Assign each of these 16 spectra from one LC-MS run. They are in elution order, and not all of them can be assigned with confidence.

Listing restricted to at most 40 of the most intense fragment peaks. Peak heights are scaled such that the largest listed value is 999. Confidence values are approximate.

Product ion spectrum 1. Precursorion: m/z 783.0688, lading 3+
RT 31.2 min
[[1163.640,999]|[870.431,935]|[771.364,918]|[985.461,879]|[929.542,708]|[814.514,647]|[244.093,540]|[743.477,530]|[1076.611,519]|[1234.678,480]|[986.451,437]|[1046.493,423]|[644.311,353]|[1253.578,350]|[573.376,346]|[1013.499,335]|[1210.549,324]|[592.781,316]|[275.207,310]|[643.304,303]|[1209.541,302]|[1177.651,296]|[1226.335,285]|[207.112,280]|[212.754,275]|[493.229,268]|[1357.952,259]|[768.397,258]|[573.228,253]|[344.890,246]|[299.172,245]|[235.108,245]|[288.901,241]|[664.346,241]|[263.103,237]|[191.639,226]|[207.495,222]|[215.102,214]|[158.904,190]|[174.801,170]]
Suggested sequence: [Acetyl]-KGTNAEGAVDQASFDAGIANIKK (prob. 0.80)
Neutral mass: 2346.185 Da
Peak annotations:
[[1163.640,999] "y11"|[870.431,935] "b9"|[771.364,918] "b8"|[985.461,879] "b10"|[929.542,708] "y9"|[814.514,647] "y8"|[244.093,540] "int DQ"|[743.477,530] "y7"|[1076.611,519] "y10"|[1234.678,480] "y12"|[986.451,437] "?"|[1046.493,423] "?"|[644.311,353] "?"|[1253.578,350] "b13-H2O"|[573.376,346] "y5"|[1013.499,335] "?"|[1210.549,324] "?"|[592.781,316] "b12²⁺"|[275.207,310] "y2"|[643.304,303] "b6"|[1209.541,302] "?"|[1177.651,296] "?"|[1226.335,285] "?"|[207.112,280] "int SF-CO"|[212.754,275] "?"|[493.229,268] "b10²⁺"|[1357.952,259] "?"|[768.397,258] "?"|[573.228,253] "?"|[344.890,246] "?"|[299.172,245] "int IAN"|[235.108,245] "int SF"|[288.901,241] "?"|[664.346,241] "?"|[263.103,237] "int FD"|[191.639,226] "?"|[207.495,222] "?"|[215.102,214] "int VD"|[158.904,190] "?"|[174.801,170] "?"]

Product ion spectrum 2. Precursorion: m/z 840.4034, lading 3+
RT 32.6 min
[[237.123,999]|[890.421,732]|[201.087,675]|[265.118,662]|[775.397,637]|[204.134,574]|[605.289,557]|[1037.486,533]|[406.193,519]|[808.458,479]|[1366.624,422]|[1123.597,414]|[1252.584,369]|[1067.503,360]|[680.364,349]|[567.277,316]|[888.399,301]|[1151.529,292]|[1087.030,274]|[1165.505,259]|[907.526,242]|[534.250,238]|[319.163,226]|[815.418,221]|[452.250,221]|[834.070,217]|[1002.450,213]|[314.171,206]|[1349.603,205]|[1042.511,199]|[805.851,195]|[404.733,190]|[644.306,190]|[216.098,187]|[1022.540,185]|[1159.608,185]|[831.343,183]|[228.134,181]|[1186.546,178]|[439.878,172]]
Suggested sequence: TYMQNHLGGYTQ[Deamidated]TDVKLDFTGK picked at isotope +1 (prob. 0.50) / TYMQNHLGGYTQTDVKLDFTGK picked at isotope +2 (prob. 0.35)
Neutral mass: 2518.188 Da (M+1 peak)
Peak annotations (top candidate):
[[237.123,999] "a2"|[890.421,732] "?"|[201.087,675] "?"|[265.118,662] "b2"|[775.397,637] "?"|[204.134,574] "y2"|[605.289,557] "?"|[1037.486,533] "?"|[406.193,519] "?"|[808.458,479] "y7"|[1366.624,422] "?"|[1123.597,414] "y10"|[1252.584,369] "?"|[1067.503,360] "?"|[680.364,349] "y6"|[567.277,316] "y5"|[888.399,301] "b7"|[1151.529,292] "?"|[1087.030,274] "?"|[1165.505,259] "b10"|[907.526,242] "y8"|[534.250,238] "?"|[319.163,226] "?"|[815.418,221] "?"|[452.250,221] "y4"|[834.070,217] "prec-H2O³⁺"|[1002.450,213] "b9"|[314.171,206] "?"|[1349.603,205] "?"|[1042.511,199] "?"|[805.851,195] "?"|[404.733,190] "y7²⁺"|[644.306,190] "?"|[216.098,187] "?"|[1022.540,185] "y9"|[1159.608,185] "?"|[831.343,183] "?"|[228.134,181] "int LGG"|[1186.546,178] "b21²⁺"|[439.878,172] "?"]

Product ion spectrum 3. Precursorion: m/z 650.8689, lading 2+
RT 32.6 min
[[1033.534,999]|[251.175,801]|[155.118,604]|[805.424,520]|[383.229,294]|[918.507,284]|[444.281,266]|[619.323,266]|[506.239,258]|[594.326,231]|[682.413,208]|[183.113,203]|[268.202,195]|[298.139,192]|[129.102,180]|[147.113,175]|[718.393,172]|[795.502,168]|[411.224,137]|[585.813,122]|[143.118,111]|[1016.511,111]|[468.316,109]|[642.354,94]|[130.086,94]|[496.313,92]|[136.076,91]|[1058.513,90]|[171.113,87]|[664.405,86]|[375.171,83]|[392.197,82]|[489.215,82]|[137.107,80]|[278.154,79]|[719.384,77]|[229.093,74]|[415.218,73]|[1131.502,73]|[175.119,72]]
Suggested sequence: [Delta:H(2)C(2)]-IKDISVINNMK (prob. 0.70)
Neutral mass: 1299.723 Da
Peak annotations:
[[1033.534,999] "y9"|[251.175,801] "b2-NH3"|[155.118,604] "?"|[805.424,520] "y7"|[383.229,294] "b3"|[918.507,284] "y8"|[444.281,266] "?"|[619.323,266] "y5"|[506.239,258] "y4"|[594.326,231] "?"|[682.413,208] "b6"|[183.113,203] "?"|[268.202,195] "b2"|[298.139,192] "?"|[129.102,180] "y1-H2O"|[147.113,175] "y1"|[718.393,172] "y6"|[795.502,168] "b7"|[411.224,137] "?"|[585.813,122] "?"|[143.118,111] "?"|[1016.511,111] "y9-NH3"|[468.316,109] "a4"|[642.354,94] "prec-NH3²⁺"|[130.086,94] "y1-NH3"|[496.313,92] "b4"|[136.076,91] "?"|[1058.513,90] "?"|[171.113,87] "?"|[664.405,86] "b6-H2O"|[375.171,83] "y3-NH3"|[392.197,82] "y3"|[489.215,82] "y4-NH3"|[137.107,80] "?"|[278.154,79] "y2"|[719.384,77] "?"|[229.093,74] "int NN"|[415.218,73] "int DISV"|[1131.502,73] "?"|[175.119,72] "?"]

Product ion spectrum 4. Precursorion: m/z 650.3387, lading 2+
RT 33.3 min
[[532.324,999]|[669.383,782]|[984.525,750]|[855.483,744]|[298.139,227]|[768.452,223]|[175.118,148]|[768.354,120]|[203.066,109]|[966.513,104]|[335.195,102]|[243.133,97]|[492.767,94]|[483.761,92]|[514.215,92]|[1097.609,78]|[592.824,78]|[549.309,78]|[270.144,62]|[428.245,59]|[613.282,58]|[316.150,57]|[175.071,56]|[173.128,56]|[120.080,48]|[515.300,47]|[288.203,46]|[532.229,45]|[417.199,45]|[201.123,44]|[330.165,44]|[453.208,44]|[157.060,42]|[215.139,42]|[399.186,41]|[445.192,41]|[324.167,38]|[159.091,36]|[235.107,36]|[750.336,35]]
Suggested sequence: N[Deamidated]SIESVHPFLR (prob. 0.99)
Molecular formula: C58H90N16O18 | Theoretical neutral mass: 1298.6619 Da | Precursor error: +0.7 ppm | Neutral mass: 1298.663 Da
Peak annotations:
[[532.324,999] "y4"|[669.383,782] "y5"|[984.525,750] "y8"|[855.483,744] "y7"|[298.139,227] "b3-H2O"|[768.452,223] "y6"|[175.118,148] "y1"|[768.354,120] "b7"|[203.066,109] "b2"|[966.513,104] "y8-H2O"|[335.195,102] "y5²⁺"|[243.133,97] "int IE"|[492.767,94] "y8²⁺"|[483.761,92] "y8-H2O²⁺"|[514.215,92] "b5-H2O"|[1097.609,78] "y9"|[592.824,78] "y10²⁺"|[549.309,78] "y9²⁺"|[270.144,62] "?"|[428.245,59] "y7²⁺"|[613.282,58] "b6-H2O"|[316.150,57] "b3"|[175.071,56] "a2"|[173.128,56] "int SI-CO"|[120.080,48] "imm. F"|[515.300,47] "y4-NH3"|[288.203,46] "y2"|[532.229,45] "b5"|[417.199,45] "a4"|[201.123,44] "int SI"|[330.165,44] "int SIE"|[453.208,44] "int ESVH"|[157.060,42] "?"|[215.139,42] "int IE-CO"|[399.186,41] "?"|[445.192,41] "b4"|[324.167,38] "int SVH"|[159.091,36] "?"|[235.107,36] "?"|[750.336,35] "b7-H2O"]

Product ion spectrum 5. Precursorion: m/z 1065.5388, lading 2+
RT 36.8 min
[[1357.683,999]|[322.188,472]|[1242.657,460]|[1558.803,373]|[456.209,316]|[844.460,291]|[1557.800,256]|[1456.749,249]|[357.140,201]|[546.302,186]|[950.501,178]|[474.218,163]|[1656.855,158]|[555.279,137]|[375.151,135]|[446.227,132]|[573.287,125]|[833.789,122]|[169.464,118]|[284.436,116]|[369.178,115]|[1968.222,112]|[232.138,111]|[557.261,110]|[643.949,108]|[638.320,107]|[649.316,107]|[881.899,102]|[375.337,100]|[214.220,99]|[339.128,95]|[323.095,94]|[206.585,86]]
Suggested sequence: SGTEVVTVN[Deamidated]GNNIANISGVGAR (prob. 0.90)
Molecular formula: C87H148N28O34 | Theoretical neutral mass: 2129.0713 Da | Precursor error: -3.9 ppm | Neutral mass: 2129.063 Da
Peak annotations:
[[1357.683,999] "?"|[322.188,472] "?"|[1242.657,460] "y13"|[1558.803,373] "y16 isotope"|[456.209,316] "b5-H2O"|[844.460,291] "y9"|[1557.800,256] "y16"|[1456.749,249] "y15"|[357.140,201] "b4-H2O"|[546.302,186] "y6"|[950.501,178] "?"|[474.218,163] "b5"|[1656.855,158] "y17"|[555.279,137] "b6-H2O"|[375.151,135] "b4"|[446.227,132] "a5"|[573.287,125] "b6"|[833.789,122] "?"|[169.464,118] "?"|[284.436,116] "?"|[369.178,115] "?"|[1968.222,112] "?"|[232.138,111] "?"|[557.261,110] "?"|[643.949,108] "?"|[638.320,107] "?"|[649.316,107] "?"|[881.899,102] "?"|[375.337,100] "?"|[214.220,99] "?"|[339.128,95] "?"|[323.095,94] "?"|[206.585,86] "?"]

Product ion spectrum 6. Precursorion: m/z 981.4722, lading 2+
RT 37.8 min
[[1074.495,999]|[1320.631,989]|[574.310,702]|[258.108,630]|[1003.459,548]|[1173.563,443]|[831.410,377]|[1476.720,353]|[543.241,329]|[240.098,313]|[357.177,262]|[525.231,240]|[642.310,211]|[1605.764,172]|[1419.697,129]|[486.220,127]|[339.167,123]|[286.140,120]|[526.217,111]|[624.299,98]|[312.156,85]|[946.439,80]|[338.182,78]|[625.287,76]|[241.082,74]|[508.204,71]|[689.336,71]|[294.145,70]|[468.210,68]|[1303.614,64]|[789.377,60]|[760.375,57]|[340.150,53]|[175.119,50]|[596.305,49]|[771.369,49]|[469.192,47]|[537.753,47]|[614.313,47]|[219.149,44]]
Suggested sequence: unassigned
Neutral mass: 1960.930 Da

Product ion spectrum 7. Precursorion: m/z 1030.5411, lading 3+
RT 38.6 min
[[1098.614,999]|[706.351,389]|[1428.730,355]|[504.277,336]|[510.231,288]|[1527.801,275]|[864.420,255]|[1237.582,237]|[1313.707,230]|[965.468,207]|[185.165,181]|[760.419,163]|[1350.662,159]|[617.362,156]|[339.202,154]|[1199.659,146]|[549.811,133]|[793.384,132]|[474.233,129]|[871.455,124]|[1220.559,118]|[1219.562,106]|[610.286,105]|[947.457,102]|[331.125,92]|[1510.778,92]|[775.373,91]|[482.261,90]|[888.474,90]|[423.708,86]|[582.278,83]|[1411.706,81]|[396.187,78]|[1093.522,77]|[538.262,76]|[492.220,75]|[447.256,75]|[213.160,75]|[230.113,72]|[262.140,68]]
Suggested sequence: IVPPNSNPVSATQSGIVDNTPLQE[Methyl]LGGKDK (prob. 0.40)
Neutral mass: 3088.601 Da
Peak annotations:
[[1098.614,999] "y10"|[706.351,389] "y13-NH3²⁺"|[1428.730,355] "y13"|[504.277,336] "y5"|[510.231,288] "int PPNSN"|[1527.801,275] "y14"|[864.420,255] "?"|[1237.582,237] "?"|[1313.707,230] "y12"|[965.468,207] "?"|[185.165,181] "a2"|[760.419,163] "y7"|[1350.662,159] "?"|[617.362,156] "y6"|[339.202,154] "int PLQ"|[1199.659,146] "y11"|[549.811,133] "y10²⁺"|[793.384,132] "?"|[474.233,129] "?"|[871.455,124] "y8-NH3"|[1220.559,118] "?"|[1219.562,106] "?"|[610.286,105] "?"|[947.457,102] "?"|[331.125,92] "int DNT"|[1510.778,92] "y14-NH3"|[775.373,91] "?"|[482.261,90] "int PLQE[Methyl]"|[888.474,90] "y8"|[423.708,86] "?"|[582.278,83] "?"|[1411.706,81] "y13-NH3"|[396.187,78] "int PPNS"|[1093.522,77] "?"|[538.262,76] "?"|[492.220,75] "?"|[447.256,75] "y4"|[213.160,75] "b2"|[230.113,72] "int TQ"|[262.140,68] "y2"]

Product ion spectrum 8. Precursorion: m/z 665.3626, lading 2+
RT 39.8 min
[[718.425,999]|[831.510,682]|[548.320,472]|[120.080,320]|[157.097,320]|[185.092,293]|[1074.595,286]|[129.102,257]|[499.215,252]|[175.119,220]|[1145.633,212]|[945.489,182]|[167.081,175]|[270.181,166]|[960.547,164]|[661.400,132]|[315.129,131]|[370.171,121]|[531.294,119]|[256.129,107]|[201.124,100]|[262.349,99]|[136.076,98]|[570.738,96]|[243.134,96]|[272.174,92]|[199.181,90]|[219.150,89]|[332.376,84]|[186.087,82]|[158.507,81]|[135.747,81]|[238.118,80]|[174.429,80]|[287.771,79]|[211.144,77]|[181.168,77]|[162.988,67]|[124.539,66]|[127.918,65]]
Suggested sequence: [Acetyl]-AAANELGLPLYR (prob. 0.85)
Molecular formula: C60H96N16O18 | Theoretical neutral mass: 1328.7089 Da | Precursor error: +1.3 ppm | Neutral mass: 1328.711 Da
Peak annotations:
[[718.425,999] "y6"|[831.510,682] "y7"|[548.320,472] "y4"|[120.080,320] "?"|[157.097,320] "a2"|[185.092,293] "b2"|[1074.595,286] "y9"|[129.102,257] "?"|[499.215,252] "b5"|[175.119,220] "y1"|[1145.633,212] "y10"|[945.489,182] "?"|[167.081,175] "b2-H2O"|[270.181,166] "?"|[960.547,164] "y8"|[661.400,132] "y5"|[315.129,131] "int ANE"|[370.171,121] "b4"|[531.294,119] "y4-NH3"|[256.129,107] "b3"|[201.124,100] "?"|[262.349,99] "?"|[136.076,98] "imm. Y"|[570.738,96] "?"|[243.134,96] "int EL"|[272.174,92] "?"|[199.181,90] "?"|[219.150,89] "?"|[332.376,84] "?"|[186.087,82] "int AN"|[158.507,81] "?"|[135.747,81] "?"|[238.118,80] "b3-H2O"|[174.429,80] "?"|[287.771,79] "?"|[211.144,77] "int LP"|[181.168,77] "?"|[162.988,67] "?"|[124.539,66] "?"|[127.918,65] "?"]

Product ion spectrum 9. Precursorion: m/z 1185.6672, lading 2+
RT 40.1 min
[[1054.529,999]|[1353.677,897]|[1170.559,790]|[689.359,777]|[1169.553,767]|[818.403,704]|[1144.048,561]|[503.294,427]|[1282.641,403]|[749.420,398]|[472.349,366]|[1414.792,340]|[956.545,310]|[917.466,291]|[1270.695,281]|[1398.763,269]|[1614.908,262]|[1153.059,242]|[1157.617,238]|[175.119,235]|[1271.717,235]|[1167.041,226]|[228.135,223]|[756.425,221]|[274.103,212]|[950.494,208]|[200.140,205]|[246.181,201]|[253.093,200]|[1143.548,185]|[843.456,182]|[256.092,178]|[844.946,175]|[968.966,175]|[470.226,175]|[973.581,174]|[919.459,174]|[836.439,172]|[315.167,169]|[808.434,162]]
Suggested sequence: KVGNTE[Methyl]LSISNLQSADQVLLVK (prob. 0.40)
Neutral mass: 2369.320 Da
Peak annotations:
[[1054.529,999] "?"|[1353.677,897] "?"|[1170.559,790] "?"|[689.359,777] "?"|[1169.553,767] "?"|[818.403,704] "?"|[1144.048,561] "?"|[503.294,427] "?"|[1282.641,403] "?"|[749.420,398] "?"|[472.349,366] "y4"|[1414.792,340] "y13"|[956.545,310] "b9"|[917.466,291] "?"|[1270.695,281] "b12"|[1398.763,269] "b13"|[1614.908,262] "y15"|[1153.059,242] "?"|[1157.617,238] "b11"|[175.119,235] "?"|[1271.717,235] "?"|[1167.041,226] "?"|[228.135,223] "?"|[756.425,221] "b7"|[274.103,212] "int SAD"|[950.494,208] "?"|[200.140,205] "?"|[246.181,201] "y2"|[253.093,200] "?"|[1143.548,185] "?"|[843.456,182] "b8"|[256.092,178] "int SAD-H2O"|[844.946,175] "?"|[968.966,175] "?"|[470.226,175] "?"|[973.581,174] "?"|[919.459,174] "?"|[836.439,172] "b16²⁺"|[315.167,169] "int ISN"|[808.434,162] "?"]

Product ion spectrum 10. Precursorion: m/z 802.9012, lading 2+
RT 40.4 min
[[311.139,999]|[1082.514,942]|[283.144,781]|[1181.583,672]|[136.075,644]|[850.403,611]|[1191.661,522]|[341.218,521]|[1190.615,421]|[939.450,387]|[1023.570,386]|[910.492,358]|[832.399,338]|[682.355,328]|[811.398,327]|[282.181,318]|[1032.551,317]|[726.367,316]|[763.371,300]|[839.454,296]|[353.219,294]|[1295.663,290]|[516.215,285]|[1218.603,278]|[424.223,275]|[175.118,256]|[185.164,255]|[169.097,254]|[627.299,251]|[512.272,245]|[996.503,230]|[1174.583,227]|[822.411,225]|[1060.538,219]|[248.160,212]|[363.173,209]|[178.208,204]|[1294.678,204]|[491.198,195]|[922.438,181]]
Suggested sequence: YFLVE[Methyl]QEIYGSSR (prob. 0.90)
Molecular formula: C74H109N17O23 | Theoretical neutral mass: 1603.7882 Da | Precursor error: -0.2 ppm | Neutral mass: 1603.788 Da
Peak annotations:
[[311.139,999] "b2"|[1082.514,942] "y9"|[283.144,781] "a2"|[1181.583,672] "y10"|[136.075,644] "imm. Y"|[850.403,611] "?"|[1191.661,522] "?"|[341.218,521] "?"|[1190.615,421] "?"|[939.450,387] "y8"|[1023.570,386] "?"|[910.492,358] "?"|[832.399,338] "?"|[682.355,328] "y6"|[811.398,327] "y7"|[282.181,318] "?"|[1032.551,317] "?"|[726.367,316] "?"|[763.371,300] "?"|[839.454,296] "?"|[353.219,294] "?"|[1295.663,290] "?"|[516.215,285] "?"|[1218.603,278] "?"|[424.223,275] "b3"|[175.118,256] "y1"|[185.164,255] "?"|[169.097,254] "?"|[627.299,251] "?"|[512.272,245] "?"|[996.503,230] "?"|[1174.583,227] "?"|[822.411,225] "?"|[1060.538,219] "?"|[248.160,212] "?"|[363.173,209] "?"|[178.208,204] "?"|[1294.678,204] "y11"|[491.198,195] "?"|[922.438,181] "y8-NH3"]

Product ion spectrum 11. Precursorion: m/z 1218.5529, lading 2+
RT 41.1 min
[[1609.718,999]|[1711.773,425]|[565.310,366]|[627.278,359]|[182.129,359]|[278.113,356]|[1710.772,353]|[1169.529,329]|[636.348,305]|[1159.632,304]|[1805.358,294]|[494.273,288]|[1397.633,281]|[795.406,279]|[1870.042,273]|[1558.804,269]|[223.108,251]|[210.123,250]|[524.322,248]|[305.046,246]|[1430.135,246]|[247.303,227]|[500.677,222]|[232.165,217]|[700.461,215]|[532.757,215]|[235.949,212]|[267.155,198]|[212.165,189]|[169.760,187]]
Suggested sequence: SYYNVVTPDDIC[Carbamidomethyl]AE[Methyl]YGADTLR (prob. 0.40)
Neutral mass: 2435.091 Da
Peak annotations:
[[1609.718,999] "y14"|[1711.773,425] "y15 isotope"|[565.310,366] "?"|[627.278,359] "b5"|[182.129,359] "?"|[278.113,356] "?"|[1710.772,353] "y15"|[1169.529,329] "y10"|[636.348,305] "?"|[1159.632,304] "?"|[1805.358,294] "?"|[494.273,288] "?"|[1397.633,281] "y12"|[795.406,279] "y7"|[1870.042,273] "?"|[1558.804,269] "?"|[223.108,251] "a2"|[210.123,250] "?"|[524.322,248] "?"|[305.046,246] "?"|[1430.135,246] "?"|[247.303,227] "?"|[500.677,222] "?"|[232.165,217] "?"|[700.461,215] "?"|[532.757,215] "?"|[235.949,212] "?"|[267.155,198] "?"|[212.165,189] "?"|[169.760,187] "?"]

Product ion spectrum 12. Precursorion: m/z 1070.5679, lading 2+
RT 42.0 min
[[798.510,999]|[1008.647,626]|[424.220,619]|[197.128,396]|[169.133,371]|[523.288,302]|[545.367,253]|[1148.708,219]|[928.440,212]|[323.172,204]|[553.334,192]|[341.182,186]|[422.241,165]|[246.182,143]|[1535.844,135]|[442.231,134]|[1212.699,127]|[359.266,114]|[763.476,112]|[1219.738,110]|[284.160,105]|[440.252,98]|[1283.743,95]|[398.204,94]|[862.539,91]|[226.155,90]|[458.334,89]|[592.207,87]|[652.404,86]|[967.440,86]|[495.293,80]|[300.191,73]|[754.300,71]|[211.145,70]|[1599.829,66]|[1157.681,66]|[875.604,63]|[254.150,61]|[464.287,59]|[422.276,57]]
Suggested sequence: [Delta:H(2)C(2)]-AVSGTVSDNAGM[Oxidation]PLPGVSVLVK (prob. 0.90)
Theoretical neutral mass: 2139.1246 Da | Precursor error: -1.5 ppm | Neutral mass: 2139.121 Da
Peak annotations:
[[798.510,999] "y8"|[1008.647,626] "y10"|[424.220,619] "b5-H2O"|[197.128,396] "b2"|[169.133,371] "a2"|[523.288,302] "b6-H2O"|[545.367,253] "y5"|[1148.708,219] "y12-CH4SO"|[928.440,212] "b10"|[323.172,204] "b4-H2O"|[553.334,192] "int PGVSVL"|[341.182,186] "b4"|[422.241,165] "?"|[246.182,143] "y2"|[1535.844,135] "y16-CH4SO"|[442.231,134] "b5"|[1212.699,127] "y12"|[359.266,114] "y3"|[763.476,112] "?"|[1219.738,110] "y13-CH4SO"|[284.160,105] "b3"|[440.252,98] "int PGVSV"|[1283.743,95] "y13"|[398.204,94] "?"|[862.539,91] "?"|[226.155,90] "?"|[458.334,89] "y4"|[592.207,87] "?"|[652.404,86] "?"|[967.440,86] "?"|[495.293,80] "?"|[300.191,73] "int SVL"|[754.300,71] "?"|[211.145,70] "int PL"|[1599.829,66] "y16"|[1157.681,66] "?"|[875.604,63] "?"|[254.150,61] "int PGV"|[464.287,59] "int PLPGV"|[422.276,57] "?"]

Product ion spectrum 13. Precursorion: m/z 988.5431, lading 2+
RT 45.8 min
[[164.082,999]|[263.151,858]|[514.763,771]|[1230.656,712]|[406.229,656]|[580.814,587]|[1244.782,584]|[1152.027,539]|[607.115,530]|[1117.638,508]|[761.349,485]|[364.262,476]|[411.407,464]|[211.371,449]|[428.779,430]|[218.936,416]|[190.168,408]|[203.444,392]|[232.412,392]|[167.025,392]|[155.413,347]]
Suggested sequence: unassigned
Neutral mass: 1975.072 Da

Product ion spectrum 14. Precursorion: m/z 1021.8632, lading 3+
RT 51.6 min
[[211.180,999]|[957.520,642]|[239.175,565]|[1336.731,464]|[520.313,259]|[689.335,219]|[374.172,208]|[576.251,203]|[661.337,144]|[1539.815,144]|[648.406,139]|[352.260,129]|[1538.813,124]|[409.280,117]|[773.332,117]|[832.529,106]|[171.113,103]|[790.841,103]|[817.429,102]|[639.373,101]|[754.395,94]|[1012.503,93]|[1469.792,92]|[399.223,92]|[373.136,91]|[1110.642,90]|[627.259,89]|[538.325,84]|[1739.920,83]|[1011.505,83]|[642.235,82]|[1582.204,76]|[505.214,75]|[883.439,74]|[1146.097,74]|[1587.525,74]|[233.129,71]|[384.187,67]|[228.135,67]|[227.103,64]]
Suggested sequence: [Delta:H(2)C(2)]-LVLGETDEQINSSIAMPEFMALKPYIK (prob. 0.90)
Theoretical neutral mass: 3062.5708 Da | Precursor error: -1.0 ppm | Neutral mass: 3062.568 Da
Peak annotations:
[[211.180,999] "a2"|[957.520,642] "?"|[239.175,565] "b2"|[1336.731,464] "y11"|[520.313,259] "y4"|[689.335,219] "int PEFMAL"|[374.172,208] "int PEF"|[576.251,203] "int PEFMA"|[661.337,144] "?"|[1539.815,144] "y13 isotope"|[648.406,139] "y5"|[352.260,129] "b3"|[1538.813,124] "y13"|[409.280,117] "b4"|[773.332,117] "?"|[832.529,106] "y7"|[171.113,103] "int LG"|[790.841,103] "?"|[817.429,102] "?"|[639.373,101] "b6"|[754.395,94] "b7"|[1012.503,93] "b9 isotope"|[1469.792,92] "?"|[399.223,92] "int VLGE"|[373.136,91] "int DEQ"|[1110.642,90] "y9"|[627.259,89] "?"|[538.325,84] "b5"|[1739.920,83] "?"|[1011.505,83] "b9"|[642.235,82] "?"|[1582.204,76] "?"|[505.214,75] "int MPEF"|[883.439,74] "b8"|[1146.097,74] "?"|[1587.525,74] "?"|[233.129,71] "?"|[384.187,67] "?"|[228.135,67] "int IN"|[227.103,64] "int PE"]

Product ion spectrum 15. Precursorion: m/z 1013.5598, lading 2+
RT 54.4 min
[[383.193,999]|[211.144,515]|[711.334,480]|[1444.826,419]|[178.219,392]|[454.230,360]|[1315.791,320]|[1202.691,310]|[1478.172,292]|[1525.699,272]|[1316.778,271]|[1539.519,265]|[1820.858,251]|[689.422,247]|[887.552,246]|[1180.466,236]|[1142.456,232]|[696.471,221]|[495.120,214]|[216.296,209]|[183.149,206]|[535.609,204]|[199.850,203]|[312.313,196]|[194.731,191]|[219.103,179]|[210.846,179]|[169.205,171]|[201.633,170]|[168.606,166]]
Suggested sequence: [Delta:H(2)C(2)]-LAGDAQELESVVVTTALGVK (prob. 0.40)
Neutral mass: 2025.105 Da
Peak annotations:
[[383.193,999] "b4"|[211.144,515] "b2"|[711.334,480] "b7"|[1444.826,419] "y14"|[178.219,392] "?"|[454.230,360] "b5"|[1315.791,320] "y13"|[1202.691,310] "y12"|[1478.172,292] "?"|[1525.699,272] "?"|[1316.778,271] "?"|[1539.519,265] "?"|[1820.858,251] "?"|[689.422,247] "y7"|[887.552,246] "y9"|[1180.466,236] "?"|[1142.456,232] "?"|[696.471,221] "?"|[495.120,214] "?"|[216.296,209] "?"|[183.149,206] "a2"|[535.609,204] "?"|[199.850,203] "?"|[312.313,196] "?"|[194.731,191] "?"|[219.103,179] "?"|[210.846,179] "?"|[169.205,171] "?"|[201.633,170] "?"|[168.606,166] "?"]

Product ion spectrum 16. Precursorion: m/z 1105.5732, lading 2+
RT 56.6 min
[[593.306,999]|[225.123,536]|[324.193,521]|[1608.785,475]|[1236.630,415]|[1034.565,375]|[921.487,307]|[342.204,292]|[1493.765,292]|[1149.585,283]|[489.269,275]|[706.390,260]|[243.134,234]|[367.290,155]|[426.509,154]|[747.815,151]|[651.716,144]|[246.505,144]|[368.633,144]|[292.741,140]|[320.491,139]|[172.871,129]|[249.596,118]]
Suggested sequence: [Acetyl]-VTVFIDGSLSDLSQLPSSFR (prob. 0.85)
Molecular formula: C99H156N24O33 | Theoretical neutral mass: 2209.1267 Da | Precursor error: +2.3 ppm | Neutral mass: 2209.132 Da
Peak annotations:
[[593.306,999] "y5"|[225.123,536] "b2-H2O"|[324.193,521] "b3-H2O"|[1608.785,475] "y15"|[1236.630,415] "y11"|[1034.565,375] "y9"|[921.487,307] "y8"|[342.204,292] "b3"|[1493.765,292] "y14"|[1149.585,283] "y10"|[489.269,275] "b4"|[706.390,260] "y6"|[243.134,234] "b2"|[367.290,155] "?"|[426.509,154] "?"|[747.815,151] "?"|[651.716,144] "?"|[246.505,144] "?"|[368.633,144] "?"|[292.741,140] "?"|[320.491,139] "?"|[172.871,129] "?"|[249.596,118] "?"]

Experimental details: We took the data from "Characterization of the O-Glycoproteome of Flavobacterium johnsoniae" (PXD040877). The sample originates from Flavobacterium johnsoniae UW101. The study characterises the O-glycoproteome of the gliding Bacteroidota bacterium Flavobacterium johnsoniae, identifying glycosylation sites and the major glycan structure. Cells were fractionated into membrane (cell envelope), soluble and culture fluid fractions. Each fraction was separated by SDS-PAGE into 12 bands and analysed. Experimental condition: strain: UW101; extract: SDS-PAGE gel bands, trypsin digest. The protease used was trypsin. Run on Orbitrap Fusion Lumos.